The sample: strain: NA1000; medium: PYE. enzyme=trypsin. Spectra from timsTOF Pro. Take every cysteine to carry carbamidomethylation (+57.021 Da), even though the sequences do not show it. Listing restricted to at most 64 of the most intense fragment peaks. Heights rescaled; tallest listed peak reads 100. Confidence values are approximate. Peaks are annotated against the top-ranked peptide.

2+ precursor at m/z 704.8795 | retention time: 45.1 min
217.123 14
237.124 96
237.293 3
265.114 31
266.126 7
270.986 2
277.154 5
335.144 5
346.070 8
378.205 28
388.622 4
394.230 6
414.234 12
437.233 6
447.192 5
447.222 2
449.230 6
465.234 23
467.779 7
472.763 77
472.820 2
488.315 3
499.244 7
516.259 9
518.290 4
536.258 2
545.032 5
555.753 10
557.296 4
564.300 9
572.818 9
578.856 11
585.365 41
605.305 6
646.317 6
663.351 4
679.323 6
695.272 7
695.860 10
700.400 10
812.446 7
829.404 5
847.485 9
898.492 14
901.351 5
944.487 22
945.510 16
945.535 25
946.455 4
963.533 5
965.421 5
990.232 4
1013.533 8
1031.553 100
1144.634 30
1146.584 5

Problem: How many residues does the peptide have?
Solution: It contains 12 residues.

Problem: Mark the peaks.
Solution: y_4+ = 488.32 | y_5+ +P = 585.37 | y_6+ +D = 700.40 | y_8++ +PF = 472.76 | y_9+ +S = 1031.55 | y_10+ +I = 1144.63 | y_10++ = 572.82 | b_2+ +TY = 265.11 | b_3+ +I = 378.21 | b_4+ +S = 465.23 | y_9-H2O+ = 1013.53 | y_10-NH3++ = 564.30 | b_4-H2O+ = 447.22 | a_2+ = 237.12 | parent-H2O++ = 695.86 | int(YI) = 277.15

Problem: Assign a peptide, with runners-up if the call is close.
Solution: TYISPFDPVTLR
Estimated confidence: 0.99
Also possible: -

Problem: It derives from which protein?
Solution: Transcription-repair-coupling factor (mfd, A0A0H3C9F5), residues 794 to 805.

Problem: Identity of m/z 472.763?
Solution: The annotation at m/z 472.763 is y_8++, which stands for the last 8 residues (PFDPVTLR), charge 2+.

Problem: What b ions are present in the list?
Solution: b2, b3 and b4.

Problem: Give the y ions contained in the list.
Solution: y4, y5, y6, y8, y9 and y10.